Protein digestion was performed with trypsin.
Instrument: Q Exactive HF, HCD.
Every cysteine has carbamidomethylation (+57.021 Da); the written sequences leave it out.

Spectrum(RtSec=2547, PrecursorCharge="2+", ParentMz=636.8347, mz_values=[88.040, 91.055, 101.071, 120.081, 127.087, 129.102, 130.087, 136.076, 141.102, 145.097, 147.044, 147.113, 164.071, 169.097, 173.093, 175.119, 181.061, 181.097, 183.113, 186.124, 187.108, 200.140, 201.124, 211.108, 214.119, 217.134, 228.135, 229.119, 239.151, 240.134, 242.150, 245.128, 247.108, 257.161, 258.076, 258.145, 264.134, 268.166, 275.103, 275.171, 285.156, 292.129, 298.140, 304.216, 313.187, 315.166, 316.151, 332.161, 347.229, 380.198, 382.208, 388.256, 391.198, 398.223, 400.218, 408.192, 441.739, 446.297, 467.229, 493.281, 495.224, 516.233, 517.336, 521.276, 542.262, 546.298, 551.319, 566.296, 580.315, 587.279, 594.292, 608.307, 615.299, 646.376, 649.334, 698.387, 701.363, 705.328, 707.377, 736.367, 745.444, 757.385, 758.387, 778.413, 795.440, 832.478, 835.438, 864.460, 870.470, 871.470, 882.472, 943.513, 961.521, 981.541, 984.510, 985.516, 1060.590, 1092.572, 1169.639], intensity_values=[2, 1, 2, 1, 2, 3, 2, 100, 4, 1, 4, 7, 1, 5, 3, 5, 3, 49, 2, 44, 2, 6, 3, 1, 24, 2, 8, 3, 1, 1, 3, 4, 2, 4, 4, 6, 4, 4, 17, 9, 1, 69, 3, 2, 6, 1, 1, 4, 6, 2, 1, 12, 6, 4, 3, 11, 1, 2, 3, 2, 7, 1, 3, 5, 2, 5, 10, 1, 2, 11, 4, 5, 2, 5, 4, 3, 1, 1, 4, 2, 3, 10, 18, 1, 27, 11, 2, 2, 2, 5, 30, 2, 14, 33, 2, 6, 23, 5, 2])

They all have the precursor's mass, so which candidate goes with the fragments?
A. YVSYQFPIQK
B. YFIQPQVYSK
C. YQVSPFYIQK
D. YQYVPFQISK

Option C, YQVSPFYIQK. Ion matches (b and y): 3 for A, 2 for B, 12 for C and 4 for D.

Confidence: 99%
Identified fragments:
147.113 → y1
275.171 → y2
388.256 → y3
551.319 → y4
698.387 → y5
795.440 → y6
398.223 → y6²⁺
882.472 → y7
441.739 → y7²⁺
981.541 → y8
292.129 → b2
391.198 → b3
129.102 → y1-H2O
130.087 → y1-NH3
257.161 → y2-H2O
258.145 → y2-NH3
778.413 → y6-NH3
864.460 → y7-H2O
1092.572 → y9-NH3
546.298 → y9-H2O²⁺
275.103 → b2-NH3
705.328 → b6-NH3
264.134 → a2
169.097 → int. VS-H2O
187.108 → int. VS
200.140 → int. QV-CO
217.134 → int. PF-CO
228.135 → int. QV
242.150 → int. IQ
245.128 → int. PF
315.166 → int. QVS
332.161 → int. SPF
408.192 → int. PFY
495.224 → int. SPFY
521.276 → int. PFYI
649.334 → int. PFYIQ
101.071 → Q immonium
120.081 → F immonium
136.076 → Y immonium
Another precursor seems to contribute: ATINIGIPEADR (2+), giving b2 173.093, y1 175.119, b4 400.218, y5 587.279, y7 757.385, y8 870.470, y9 984.510